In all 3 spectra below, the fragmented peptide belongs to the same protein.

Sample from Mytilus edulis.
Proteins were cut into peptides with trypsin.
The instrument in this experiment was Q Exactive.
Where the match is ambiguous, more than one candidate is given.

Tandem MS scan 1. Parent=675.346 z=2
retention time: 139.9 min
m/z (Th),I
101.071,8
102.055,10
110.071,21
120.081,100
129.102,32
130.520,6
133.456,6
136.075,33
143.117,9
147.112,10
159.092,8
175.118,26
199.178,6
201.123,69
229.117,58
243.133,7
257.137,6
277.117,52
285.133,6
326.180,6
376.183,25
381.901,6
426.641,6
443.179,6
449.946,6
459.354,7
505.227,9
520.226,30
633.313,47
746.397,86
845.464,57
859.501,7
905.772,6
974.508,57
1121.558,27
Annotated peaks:
| m/z | ion |
|---|---|
| 102.055 | E immonium |
| 120.081 | F immonium |
| 175.118 | y1 |
| 201.123 | a2 |
| 229.117 | b2 |
| 277.117 | internal-FE |
| 376.183 | b3 |
| 505.227 | b4 |
| 520.226 | y4 |
| 633.313 | y5 |
| 746.397 | y6 |
| 845.464 | y7 |
| 974.508 | y8 |
| 1121.558 | y9 |
Proposed sequence: DLFEVIIC(+57.02)NAR
Confidence: 99%

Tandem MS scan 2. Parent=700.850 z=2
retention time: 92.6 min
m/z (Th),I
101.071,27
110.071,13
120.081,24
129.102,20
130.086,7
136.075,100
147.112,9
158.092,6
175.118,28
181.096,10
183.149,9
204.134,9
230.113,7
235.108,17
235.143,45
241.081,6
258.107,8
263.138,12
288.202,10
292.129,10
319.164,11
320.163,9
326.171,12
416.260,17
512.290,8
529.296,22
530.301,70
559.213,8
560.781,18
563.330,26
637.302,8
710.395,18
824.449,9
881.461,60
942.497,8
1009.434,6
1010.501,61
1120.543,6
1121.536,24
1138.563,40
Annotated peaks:
| m/z | ion |
|---|---|
| 101.071 | Q immonium |
| 120.081 | F immonium |
| 136.075 | Y immonium |
| 158.092 | y1-NH3 |
| 175.118 | y1 |
| 230.113 | internal-QE-CO |
| 235.143 | a2 |
| 258.107 | internal-QE |
| 263.138 | b2 |
| 288.202 | y2 |
| 292.129 | internal-YQ |
| 416.260 | y3 |
| 560.781 | y9-H2O++ |
| 563.330 | y4 |
| 710.395 | y5 |
| 824.449 | y6 |
| 881.461 | y7 |
| 1010.501 | y8 |
| 1120.543 | y9-H2O |
| 1121.536 | y9-NH3 |
| 1138.563 | y9 |
Proposed sequence: VYQEGNFFQLR
Confidence: 99%

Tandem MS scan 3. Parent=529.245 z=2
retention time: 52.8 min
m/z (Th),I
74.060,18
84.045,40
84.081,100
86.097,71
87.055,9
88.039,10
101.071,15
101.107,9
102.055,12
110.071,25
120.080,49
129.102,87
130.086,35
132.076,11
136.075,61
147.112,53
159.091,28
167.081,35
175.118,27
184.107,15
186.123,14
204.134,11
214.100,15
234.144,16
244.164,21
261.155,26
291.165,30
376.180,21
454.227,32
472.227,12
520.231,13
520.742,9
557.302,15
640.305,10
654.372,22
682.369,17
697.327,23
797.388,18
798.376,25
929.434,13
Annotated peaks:
| m/z | ion |
|---|---|
| 74.060 | T immonium |
| 84.045 | Q-NH3 immonium |
| 84.081 | K-NH3 immonium |
| 101.071 | a1 |
| 101.107 | K immonium |
| 129.102 | y1-H2O |
| 130.086 | y1-NH3 |
| 136.075 | Y immonium |
| 147.112 | y1 |
| 159.091 | W immonium |
| 234.144 | y2 |
| 291.165 | y3 |
| 454.227 | y4 |
| 520.231 | parent-H2O++ |
| 640.305 | y5 |
| 697.327 | y6 |
| 798.376 | y7 |
Proposed sequence: QMTGWYGSK
Confidence: 99%

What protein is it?
5'-nucleotidase domain-containing protein 3,5'-nucleotidase domain-containing protein 2 (MEDL_45069, A0A8S3TFP5).

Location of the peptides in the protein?
DLFEVIICNAR (301-311), VYQEGNFFQLR (346-356), QMTGWYGSK (357-365).

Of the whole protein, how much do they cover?
That is 31 of 515 residues, so 6%.